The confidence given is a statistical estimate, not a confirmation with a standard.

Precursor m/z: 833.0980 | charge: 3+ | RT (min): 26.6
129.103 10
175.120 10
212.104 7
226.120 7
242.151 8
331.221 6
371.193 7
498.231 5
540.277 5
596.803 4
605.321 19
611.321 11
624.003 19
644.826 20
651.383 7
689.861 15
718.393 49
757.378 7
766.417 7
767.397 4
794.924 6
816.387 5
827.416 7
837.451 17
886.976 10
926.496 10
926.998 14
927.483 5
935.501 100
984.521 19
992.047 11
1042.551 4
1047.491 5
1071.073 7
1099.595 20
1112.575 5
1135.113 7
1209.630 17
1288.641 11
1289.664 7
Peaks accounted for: 175.120 (y1), 651.383 (y5), 766.417 (y6), 837.451 (y7), 984.521 (y8), 1112.575 (y9), 1209.630 (y10), 605.321 (y10++), 242.151 (b2), 371.193 (b3), 1288.641 (b12), 644.826 (b12++), 757.378 (b14++), 596.803 (y10-NH3++), 827.416 (precursor-NH3+++)
Sequence: LQEIKKDGSSSDPQFADYLLSR
How sure: high
Modifications: none; Molecular formula: C109H173N29O38; Calculated mass: 2496.2496 Da; Precursor error: +9.0 ppm; Protein: 4Fe4S-binding SPASM domain protein (DEACI_2036, A0A8S0WGU8); Location: 41-62; Taxon: Acididesulfobacillus acetoxydans

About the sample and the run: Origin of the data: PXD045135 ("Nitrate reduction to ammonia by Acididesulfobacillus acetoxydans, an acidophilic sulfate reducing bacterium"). Taxon: Acididesulfobacillus acetoxydans. Conditions of this sample: strain: DSM 29876; material: cells; medium: anoxic basal medium with glycerol and yeast extract; time: mid-exponential phase; treatment: nitrate as electron acceptor (20 mM nitrate). The protease here was trypsin. For these measurements the instrument was Orbitrap Exploris 480 and fragmentation was done by HCD.